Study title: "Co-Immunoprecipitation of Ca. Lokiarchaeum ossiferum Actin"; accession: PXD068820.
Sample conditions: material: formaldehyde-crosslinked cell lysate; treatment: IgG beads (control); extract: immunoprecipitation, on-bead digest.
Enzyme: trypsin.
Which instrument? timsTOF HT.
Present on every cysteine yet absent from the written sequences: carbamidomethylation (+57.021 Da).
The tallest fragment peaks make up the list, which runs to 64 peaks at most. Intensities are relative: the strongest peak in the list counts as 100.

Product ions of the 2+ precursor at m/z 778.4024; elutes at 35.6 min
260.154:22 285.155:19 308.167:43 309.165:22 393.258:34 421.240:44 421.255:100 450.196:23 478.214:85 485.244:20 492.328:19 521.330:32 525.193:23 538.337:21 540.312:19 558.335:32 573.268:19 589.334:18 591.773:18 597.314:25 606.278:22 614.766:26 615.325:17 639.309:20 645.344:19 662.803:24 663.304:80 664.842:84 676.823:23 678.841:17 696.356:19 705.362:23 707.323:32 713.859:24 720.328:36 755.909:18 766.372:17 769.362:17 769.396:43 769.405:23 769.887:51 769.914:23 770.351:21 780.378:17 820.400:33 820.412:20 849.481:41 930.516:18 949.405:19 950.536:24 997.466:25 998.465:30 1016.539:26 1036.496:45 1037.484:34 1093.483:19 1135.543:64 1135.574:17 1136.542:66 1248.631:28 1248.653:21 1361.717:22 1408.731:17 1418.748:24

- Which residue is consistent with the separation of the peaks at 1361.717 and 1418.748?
  Between the peaks lies a gap of 57.031, matching glycine (G), for which the residue mass is 57.021.

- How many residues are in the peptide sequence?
  Residue count: 14.

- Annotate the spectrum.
  478.214 (y(4)) | 606.278 (y(5)) | 707.323 (y(6)) | 820.400 (y(7)) | 1036.496 (y(9)) | 1135.543 (y(10)) | 1248.631 (y(11)) | 1361.717 (y(12)) | 1418.748 (y(13)) | 308.167 (b(3)) | 421.255 (b(4)) | 849.481 (b(8)) | 950.536 (b(9)) | 597.314 (b(11)²⁺) | 705.362 (b(13)²⁺) | 589.334 (b(6)-H2O) | 696.356 (b(13)-H2O²⁺) | 769.396 (prec-H2O²⁺) | 769.887 (prec-NH3²⁺) | 1136.542 (y(10)+i)

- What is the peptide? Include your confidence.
  #1 HGLIVSEITQDESK	99%

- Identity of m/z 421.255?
  Peak at m/z 421.255, assigned b(4): the first 4 residues (HGLI), charge 1+.

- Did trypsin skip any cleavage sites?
  None were missed.

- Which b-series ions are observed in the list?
  b3, b4, b8, b9, b11 and b13.